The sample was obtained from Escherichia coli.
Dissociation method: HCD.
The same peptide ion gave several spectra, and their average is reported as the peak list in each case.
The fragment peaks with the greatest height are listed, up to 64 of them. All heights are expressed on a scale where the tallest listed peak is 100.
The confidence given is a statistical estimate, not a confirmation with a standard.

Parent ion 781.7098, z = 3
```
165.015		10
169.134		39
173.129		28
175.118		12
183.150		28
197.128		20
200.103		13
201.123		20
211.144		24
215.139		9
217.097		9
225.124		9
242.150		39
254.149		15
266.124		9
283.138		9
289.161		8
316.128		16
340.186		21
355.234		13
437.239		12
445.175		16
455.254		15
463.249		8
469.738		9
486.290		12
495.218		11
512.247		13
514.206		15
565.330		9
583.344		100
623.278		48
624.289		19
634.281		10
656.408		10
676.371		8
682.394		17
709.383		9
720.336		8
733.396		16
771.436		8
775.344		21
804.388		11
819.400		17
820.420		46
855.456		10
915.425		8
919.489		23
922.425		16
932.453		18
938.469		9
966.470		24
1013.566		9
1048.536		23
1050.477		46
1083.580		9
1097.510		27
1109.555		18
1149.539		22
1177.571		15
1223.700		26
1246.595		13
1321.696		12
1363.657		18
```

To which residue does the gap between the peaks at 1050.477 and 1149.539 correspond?
Here the gap is 99.062, a match for valine (V) with its residue mass of 99.068.

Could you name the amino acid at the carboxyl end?
K (lysine).

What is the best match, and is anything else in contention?
LDEHQPVFMPVGAF[Dioxidation]C[Carbamidomethyl]PPLEK
Certainty: 99%

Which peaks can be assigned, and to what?
y4 486.29 | y5 583.34 | y7 922.43 | y9 1050.48 | y10 1149.54 | y11 1246.60 | b4 495.22 | b5 623.28 | b6 720.34 | b7 819.40 | b8 966.47 | b9 1097.51 | y5-H2O 565.33 | a2 201.12 | a8 938.47 | int PVG 254.15 | int PLE 340.19 | int PPLE 437.24 | b5 iso1 624.29